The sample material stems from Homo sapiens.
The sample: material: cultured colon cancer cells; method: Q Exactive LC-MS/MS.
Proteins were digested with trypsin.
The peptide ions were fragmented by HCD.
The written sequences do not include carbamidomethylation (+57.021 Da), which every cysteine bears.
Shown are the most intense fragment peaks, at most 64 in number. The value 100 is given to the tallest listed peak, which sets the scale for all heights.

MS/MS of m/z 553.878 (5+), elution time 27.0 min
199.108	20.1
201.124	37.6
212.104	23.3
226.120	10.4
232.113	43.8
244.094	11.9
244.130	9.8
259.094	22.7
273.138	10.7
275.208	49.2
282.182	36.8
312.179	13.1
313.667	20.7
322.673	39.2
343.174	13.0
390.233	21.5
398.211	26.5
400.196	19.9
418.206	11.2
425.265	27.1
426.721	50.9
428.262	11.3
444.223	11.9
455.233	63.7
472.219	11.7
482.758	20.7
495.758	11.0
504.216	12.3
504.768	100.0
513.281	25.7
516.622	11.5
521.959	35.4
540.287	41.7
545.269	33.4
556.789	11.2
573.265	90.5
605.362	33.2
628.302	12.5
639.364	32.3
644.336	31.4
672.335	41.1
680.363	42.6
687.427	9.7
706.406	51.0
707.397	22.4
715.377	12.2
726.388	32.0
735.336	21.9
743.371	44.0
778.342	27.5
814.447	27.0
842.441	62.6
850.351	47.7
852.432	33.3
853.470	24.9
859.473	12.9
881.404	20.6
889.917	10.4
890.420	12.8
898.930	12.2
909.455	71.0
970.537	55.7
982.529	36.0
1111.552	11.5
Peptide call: ADRETVAVKPTENNEEEFTSKDKK (0.99)
Mods: none; Matched intensity: 38%; Taxon: Homo sapiens
Ion assignments:
mz,ion
275.208,y2+
343.174,b3+
390.233,y3+
444.223,a4+
472.219,b4+
482.758,y8-H2O++
545.269,a5+
573.265,b5+
605.362,y5+
644.336,a6+
672.335,b6+
706.406,y6+
715.377,a7+
743.371,b7+
814.447,a8+
842.441,b8+
853.470,y7+
889.917,y15-NH3++
890.420,y15-NH3++ isotope
970.537,b9+
982.529,y8+
1111.552,y9+